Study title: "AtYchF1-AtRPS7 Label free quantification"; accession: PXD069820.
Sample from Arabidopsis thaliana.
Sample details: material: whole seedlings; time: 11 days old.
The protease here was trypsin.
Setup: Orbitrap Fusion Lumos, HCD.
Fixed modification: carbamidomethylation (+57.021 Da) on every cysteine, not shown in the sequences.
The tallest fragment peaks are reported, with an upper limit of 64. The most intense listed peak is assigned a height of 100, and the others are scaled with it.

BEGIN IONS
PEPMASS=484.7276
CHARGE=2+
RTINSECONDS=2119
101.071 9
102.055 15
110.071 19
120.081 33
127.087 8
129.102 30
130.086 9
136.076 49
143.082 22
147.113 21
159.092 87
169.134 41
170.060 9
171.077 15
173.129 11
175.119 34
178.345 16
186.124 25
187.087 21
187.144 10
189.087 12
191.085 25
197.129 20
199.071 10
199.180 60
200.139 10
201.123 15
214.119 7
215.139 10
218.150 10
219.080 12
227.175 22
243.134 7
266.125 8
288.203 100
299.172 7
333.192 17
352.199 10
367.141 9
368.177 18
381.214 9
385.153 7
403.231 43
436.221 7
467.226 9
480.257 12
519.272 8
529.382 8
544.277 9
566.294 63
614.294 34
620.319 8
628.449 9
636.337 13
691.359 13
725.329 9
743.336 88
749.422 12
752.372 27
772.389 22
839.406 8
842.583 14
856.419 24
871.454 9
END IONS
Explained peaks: 175.119 is y1 | 288.203 is y2 | 403.231 is y3 | 566.294 is y4 | 752.372 is y5 | 839.406 is y6 | 368.177 is y5-17^2+ | 199.071 is b2-18 | 385.153 is b3-18 | 102.055 is a1 | 189.087 is a2 | 136.076 is Y immonium | 159.092 is W immonium
Candidate sequences:
1. ESWYDLR, 99%
Molecular formula: C44H61N11O14 | Theoretical neutral mass: 967.4399 Da | Bonds covered: 6 of 6 | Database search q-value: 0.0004 | Neutral mass: 967.441 Da | Residues the ladder does not order: none
Another precursor seems to contribute: TLHQPSVATWWK/3 at m/z 485.26, with 147.113 is y1 | 215.139 is b2 | 333.192 is y2 | 352.199 is b3 | 480.257 is b4 | 519.272 is y3 | 620.319 is y4 | 691.359 is y5